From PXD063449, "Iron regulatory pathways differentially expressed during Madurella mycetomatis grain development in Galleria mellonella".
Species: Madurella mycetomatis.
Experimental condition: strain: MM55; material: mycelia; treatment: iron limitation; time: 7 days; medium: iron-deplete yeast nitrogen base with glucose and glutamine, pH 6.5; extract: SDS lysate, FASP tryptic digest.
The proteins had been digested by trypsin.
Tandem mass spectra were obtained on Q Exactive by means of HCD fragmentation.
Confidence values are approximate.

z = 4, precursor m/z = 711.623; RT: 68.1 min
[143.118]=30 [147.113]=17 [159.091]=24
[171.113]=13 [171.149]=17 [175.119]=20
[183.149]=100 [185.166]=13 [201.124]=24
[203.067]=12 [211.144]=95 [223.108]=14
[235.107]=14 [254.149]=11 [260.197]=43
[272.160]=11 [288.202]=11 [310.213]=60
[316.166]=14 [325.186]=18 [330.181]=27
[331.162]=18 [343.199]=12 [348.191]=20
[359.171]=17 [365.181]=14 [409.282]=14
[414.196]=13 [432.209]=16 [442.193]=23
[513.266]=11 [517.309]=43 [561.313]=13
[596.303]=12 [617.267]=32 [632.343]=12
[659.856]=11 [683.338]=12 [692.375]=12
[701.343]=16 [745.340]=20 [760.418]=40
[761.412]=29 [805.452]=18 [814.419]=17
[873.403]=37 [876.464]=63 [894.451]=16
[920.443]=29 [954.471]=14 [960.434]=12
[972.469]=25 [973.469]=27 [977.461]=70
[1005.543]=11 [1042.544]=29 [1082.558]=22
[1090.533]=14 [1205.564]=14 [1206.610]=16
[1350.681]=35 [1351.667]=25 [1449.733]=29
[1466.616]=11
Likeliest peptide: SDKTPTDQVIPIVVGSSDKPFAWDLK - 99%
PTMs: none; Elemental formula: C129H203N31O41; Monoisotopic mass: 2842.4753 Da; Matched intensity: 38%; Bonds covered: 14 of 25; From protein: Autophagy-related protein 27 (MMYC01_210332, A0A175VRN9); Precursor neutral mass: 2842.463 Da; Order taken from the database: S1-D2, P5-D7, I10-V13, G15-S16, S17-K19, P20-F21, W23-D24
Ion assignments: y1 (147.11), immonium W (159.09), b2 (203.07), y2 (260.20), internal VIP (310.21), internal PFA (316.17), b3 (331.16), internal VVGS (343.20), internal PIVV (409.28), b4-H2O (414.20), b4 (432.21), internal PTDQ (442.19), y4 (561.31), y5 (632.34), b7 (745.34), y6-H2O (761.41), b8 (873.40), y7 (876.46), b9-H2O (954.47), b9 (972.47), b9 iso1 (973.47), y10 (1206.61), y12 (1350.68), y13 (1449.73)